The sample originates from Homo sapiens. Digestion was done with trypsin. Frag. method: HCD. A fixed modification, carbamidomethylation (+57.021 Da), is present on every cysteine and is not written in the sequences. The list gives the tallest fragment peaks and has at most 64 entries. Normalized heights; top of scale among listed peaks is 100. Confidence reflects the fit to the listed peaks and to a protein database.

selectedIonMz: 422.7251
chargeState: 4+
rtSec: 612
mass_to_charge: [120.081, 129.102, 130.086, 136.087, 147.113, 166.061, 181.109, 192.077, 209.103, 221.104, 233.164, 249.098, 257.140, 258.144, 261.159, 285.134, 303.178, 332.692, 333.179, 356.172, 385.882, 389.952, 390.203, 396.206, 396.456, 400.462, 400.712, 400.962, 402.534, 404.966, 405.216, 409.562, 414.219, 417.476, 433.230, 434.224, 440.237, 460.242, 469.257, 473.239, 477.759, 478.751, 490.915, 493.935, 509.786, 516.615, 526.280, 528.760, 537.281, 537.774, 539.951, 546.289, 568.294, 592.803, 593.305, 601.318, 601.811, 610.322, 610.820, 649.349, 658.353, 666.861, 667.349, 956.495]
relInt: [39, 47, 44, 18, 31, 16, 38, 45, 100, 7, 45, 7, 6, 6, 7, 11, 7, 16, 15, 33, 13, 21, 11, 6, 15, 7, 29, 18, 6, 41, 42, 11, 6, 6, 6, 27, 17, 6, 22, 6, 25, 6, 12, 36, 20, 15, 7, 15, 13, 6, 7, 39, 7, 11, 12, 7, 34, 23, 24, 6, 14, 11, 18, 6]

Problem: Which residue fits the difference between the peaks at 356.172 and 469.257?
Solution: Delta = 113.085; match: leucine or isoleucine (L/I) (residue mass 113.084).

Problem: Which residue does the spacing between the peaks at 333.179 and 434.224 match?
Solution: Difference 101.045, in line with threonine (T) (residue mass 101.048).

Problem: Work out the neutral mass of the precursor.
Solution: The calculation (m/z − 1.00728) × 4 returns 1686.871 Da.

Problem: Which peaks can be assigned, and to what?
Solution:
m/z 147.113: y1
m/z 333.179: y3
m/z 434.224: y4
m/z 477.759: y8++
m/z 546.289: y9++
m/z 610.322: y10++
m/z 666.861: y11++
m/z 493.935: y12+++
m/z 404.966: y13++++
m/z 209.103: b2
m/z 356.172: b3
m/z 469.257: b4
m/z 129.102: y1-H2O
m/z 130.086: y1-NH3
m/z 258.144: y2-H2O
m/z 405.216: y7-NH3++
m/z 537.281: y9-H2O++
m/z 537.774: y9-NH3++
m/z 601.318: y10-H2O++
m/z 601.811: y10-NH3++
m/z 658.353: y11-NH3++
m/z 181.109: a2
m/z 233.164: int. FI-CO
m/z 257.140: int. HF-CO
m/z 261.159: int. FI
m/z 285.134: int. HF
m/z 526.280: int. HFIQ
m/z 120.081: imm(F)
m/z 610.820: y10++ iso1

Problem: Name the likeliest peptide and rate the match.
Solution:
1. AHFIQHQRVHTGEK | firm